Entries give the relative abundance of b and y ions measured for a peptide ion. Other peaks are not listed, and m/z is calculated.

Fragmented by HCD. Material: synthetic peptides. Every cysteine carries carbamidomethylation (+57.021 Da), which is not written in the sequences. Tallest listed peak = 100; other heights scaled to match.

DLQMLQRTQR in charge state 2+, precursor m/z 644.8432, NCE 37
175.119 74 y1
229.118 27 b2
303.178 8 y2
357.177 44 b3
404.225 20 y3
466.758 7 y7 2+
488.217 15 b4
530.788 14 y8 2+
587.330 100 y9 2+
601.301 4 b5
801.469 6 y6
885.461 6 b7
932.509 5 y7
1114.567 10 b9

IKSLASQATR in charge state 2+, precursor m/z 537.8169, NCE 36
175.119 8 y1
242.186 9 b2
276.167 1 y2
329.218 5 b3
347.204 2 y3
475.262 2 y4
481.275 13 y9 2+
562.294 13 y5
633.331 24 y6
746.416 19 y7
833.448 100 y8
961.543 4 y9

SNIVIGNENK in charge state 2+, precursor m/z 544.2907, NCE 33
147.113 16 y1
202.082 100 b2
261.156 12 y2
315.166 48 b3
390.198 4 y3
414.235 10 b4
504.241 6 y4
561.263 44 y5
674.347 61 y6
773.415 51 y7
886.499 12 y8

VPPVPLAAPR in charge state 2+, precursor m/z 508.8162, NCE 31
175.119 1 y1
197.128 21 b2
272.172 1 y2
294.181 15 b3
312.695 10 y6 2+
343.209 1 y3
362.229 1 y7 2+
393.250 5 b4
410.756 3 y8 2+
414.246 2 y4
459.282 100 y9 2+
527.330 2 y5
624.383 49 y6
723.451 5 y7
820.504 98 y8
917.557 2 y9

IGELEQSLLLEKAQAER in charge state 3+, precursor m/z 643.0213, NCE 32
171.113 43 b2
175.119 12 y1
300.155 54 b3
304.162 4 y2
351.698 5 y6 2+
375.199 9 y3
413.239 4 b4
416.220 3 y7 2+
472.762 11 y8 2+
503.257 14 y4
529.304 13 y9 2+
542.282 3 b5
574.294 36 y5
585.846 10 y10 2+
629.362 30 y11 2+
670.341 1 b6
693.391 37 y12 2+
702.389 33 y6
757.373 4 b7
757.912 58 y13 2+
814.454 54 y14 2+
831.432 50 y7
870.457 10 b8
878.976 20 y15 2+
907.486 100 y16 2+
944.516 56 y8
983.541 1 b9
1057.600 38 y9
1170.684 13 y10
1257.716 19 y11
1385.775 5 y12
1514.817 1 y13

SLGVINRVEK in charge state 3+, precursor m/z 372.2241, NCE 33
147.113 32 y1
201.123 19 b2
258.145 19 b3
276.155 8 y2
323.188 2 y5 2+
357.213 2 b4
370.724 1 b7 2+
375.224 5 y3
379.730 29 y6 2+
429.264 8 y7 2+
457.775 19 y8 2+
531.325 12 y4
584.340 7 b6
645.368 73 y5
740.441 22 b7
758.452 100 y6
914.542 5 y8

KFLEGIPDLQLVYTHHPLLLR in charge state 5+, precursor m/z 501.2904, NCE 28
175.119 7 y1
374.745 6 y6 2+
383.889 6 y9 3+
389.255 6 b3
443.275 7 y7 2+
493.798 9 y8 2+
571.316 7 b10 2+
575.319 100 b5
575.330 100 y9 2+
605.681 99 y15 3+
611.424 27 y5
624.864 10 y10 2+
681.406 12 y11 2+
688.403 16 b6
745.436 11 y12 2+
748.483 9 y6
801.978 12 y13 2+
859.491 14 y14 2+
986.589 4 y8

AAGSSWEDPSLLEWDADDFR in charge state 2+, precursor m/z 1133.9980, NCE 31
175.119 10 y1
322.187 45 y2
437.214 14 y3
552.241 8 y4
623.278 25 y5
738.305 14 y6
804.316 18 b8
924.385 33 y7
1053.427 30 y8
1166.511 34 y9
1366.627 11 y11
1463.680 100 y12
1578.707 29 y13
1707.750 14 y14

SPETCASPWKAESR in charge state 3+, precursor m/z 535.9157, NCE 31
175.119 6 y1
185.092 33 b2
262.151 10 y2
295.666 6 y5 2+
314.135 13 b3
388.706 3 y6 2+
391.194 9 y3
415.182 5 b4
437.233 27 y7 2+
462.231 45 y4
480.749 20 y8 2+
516.267 18 y9 2+
590.326 25 y5
596.282 47 y10 2+
646.250 6 b6
646.806 100 y11 2+
711.328 88 y12 2+
733.282 2 b7
759.854 11 y13 2+
776.405 10 y6
873.458 37 y7
960.490 14 y8
1031.527 12 y9
1191.557 4 y10

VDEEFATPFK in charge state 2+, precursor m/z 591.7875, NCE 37
147.113 12 y1
215.103 35 b2
294.181 17 y2
344.145 8 b3
355.697 1 y6 2+
391.234 100 y3
473.188 2 b4
492.282 23 y4
563.319 13 y5
710.387 21 y6
839.430 12 y7
968.472 12 y8
1083.499 17 y9

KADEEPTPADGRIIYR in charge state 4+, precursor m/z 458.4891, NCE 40
175.119 100 y1
200.139 5 b2
315.166 9 b3
338.182 10 y2
354.201 4 y9 3+
360.729 2 y5 2+
389.240 89 y6 2+
444.209 11 b4
446.754 9 y7 2+
451.266 11 y3
482.272 31 y8 2+
530.799 68 y9 2+
556.249 5 b11 2+
564.350 15 y4
573.251 30 b5
581.322 4 y10 2+
777.473 2 y6